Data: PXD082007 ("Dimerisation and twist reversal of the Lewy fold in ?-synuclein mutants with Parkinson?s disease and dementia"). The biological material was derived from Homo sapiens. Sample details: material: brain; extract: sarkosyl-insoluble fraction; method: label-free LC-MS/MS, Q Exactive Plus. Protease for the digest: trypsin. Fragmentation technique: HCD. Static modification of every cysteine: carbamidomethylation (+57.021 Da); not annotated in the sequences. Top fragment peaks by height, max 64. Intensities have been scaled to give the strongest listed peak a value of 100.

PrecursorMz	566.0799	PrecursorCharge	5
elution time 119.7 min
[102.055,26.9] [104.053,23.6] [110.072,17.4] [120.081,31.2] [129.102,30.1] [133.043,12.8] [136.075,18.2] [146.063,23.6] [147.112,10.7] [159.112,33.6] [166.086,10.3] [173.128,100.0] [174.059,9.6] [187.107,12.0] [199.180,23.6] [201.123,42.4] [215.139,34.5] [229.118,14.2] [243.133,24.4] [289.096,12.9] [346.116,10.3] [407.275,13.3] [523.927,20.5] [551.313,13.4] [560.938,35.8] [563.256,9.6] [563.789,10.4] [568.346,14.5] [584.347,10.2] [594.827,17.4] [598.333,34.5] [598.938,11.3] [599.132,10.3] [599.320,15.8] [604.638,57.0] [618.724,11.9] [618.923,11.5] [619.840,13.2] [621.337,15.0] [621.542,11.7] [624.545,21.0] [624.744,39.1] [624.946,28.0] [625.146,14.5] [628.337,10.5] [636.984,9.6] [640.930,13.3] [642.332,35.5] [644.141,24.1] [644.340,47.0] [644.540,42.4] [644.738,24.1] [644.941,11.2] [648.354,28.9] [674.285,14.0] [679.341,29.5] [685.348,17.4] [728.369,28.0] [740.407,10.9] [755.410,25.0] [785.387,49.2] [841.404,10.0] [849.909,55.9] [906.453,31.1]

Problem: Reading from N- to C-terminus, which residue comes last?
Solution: That is lysine (K).

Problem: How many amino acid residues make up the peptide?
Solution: Residues: 24.

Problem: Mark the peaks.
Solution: 147.11 is y1; 551.31 is y9^2+; 619.84 is y10^2+; 648.35 is y11^2+; 728.37 is y12^2+; 785.39 is y13^2+; 523.93 is y13^3+; 849.91 is y14^2+; 906.45 is y15^2+; 604.64 is y15^3+; 642.33 is y16^3+; 685.35 is y17^3+; 201.12 is b2; 674.29 is b6; 129.10 is y1-H2O; 841.40 is y14-NH3^2+; 173.13 is a2; 346.12 is internal ANC; 102.06 is imm(E); 104.05 is imm(M); 110.07 is imm(H); 133.04 is imm(C(cam))

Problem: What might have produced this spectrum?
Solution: SIANCQVELLENCGHSVVMERPRK
Match probability: 99%

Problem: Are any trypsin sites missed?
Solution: No cut occurred after R23, so the count is 1.